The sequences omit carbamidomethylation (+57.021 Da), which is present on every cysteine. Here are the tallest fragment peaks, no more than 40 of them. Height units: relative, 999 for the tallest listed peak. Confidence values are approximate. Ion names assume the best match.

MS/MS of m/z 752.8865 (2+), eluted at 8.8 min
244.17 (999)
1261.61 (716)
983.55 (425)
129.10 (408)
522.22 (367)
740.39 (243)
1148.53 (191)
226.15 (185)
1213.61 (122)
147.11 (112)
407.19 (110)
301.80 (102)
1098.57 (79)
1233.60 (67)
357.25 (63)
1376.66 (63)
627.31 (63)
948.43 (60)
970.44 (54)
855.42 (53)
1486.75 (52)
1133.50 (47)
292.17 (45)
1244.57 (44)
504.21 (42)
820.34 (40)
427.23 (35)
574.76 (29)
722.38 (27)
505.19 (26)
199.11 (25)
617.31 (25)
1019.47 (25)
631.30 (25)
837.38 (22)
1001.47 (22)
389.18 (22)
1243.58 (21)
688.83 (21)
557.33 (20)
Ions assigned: 129.10 y1-H2O; 147.11 y1; 226.15 y2-H2O; 244.17 y2; 292.17 b2; 357.25 y3; 389.18 b3-H2O; 407.19 b3; 427.23 internal PNSK; 504.21 b4-H2O; 505.19 b4-NH3; 522.22 b4; 557.33 y5; 574.76 b10(2+); 627.31 internal PNSKAE; 631.30 b11(2+); 688.83 y12(2+); 820.34 b7; 948.43 b8; 983.55 y9; 1001.47 b9-H2O; 1019.47 b9; 1098.57 y10; 1148.53 b10; 1213.61 y11; 1233.60 a11; 1243.58 b11-H2O; 1244.57 b11-NH3; 1261.61 b11; 1376.66 y12
Assignment: KYDDPNSKAEIPK
Confidence: very high
Other candidates: none
Modified residues: none | Molecular formula: C66H105N17O23 | Calculated monoisotopic mass: 1503.7569 Da | Mass error: +1.0 ppm | Share of listed intensity explained: 87% | Cleavages seen: 10 of 12 | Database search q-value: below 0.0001 | Source protein: Phosphatidylserine decarboxylase proenzyme 2 (PSD2, A0A8S9A5E1) | Residues: 761-773 | Taxon: Sordaria macrospora

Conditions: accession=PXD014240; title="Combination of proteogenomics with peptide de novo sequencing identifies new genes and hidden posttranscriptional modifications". Taxonomy: Sordaria macrospora. Conditions of this sample: strain: R19027 (wild type); genotype: wild type; genome: PRJNA391581; material: mycelium; time: 7 days; medium: BMM liquid medium; method: trypsin digestion, pH 8. Digestion protease: trypsin.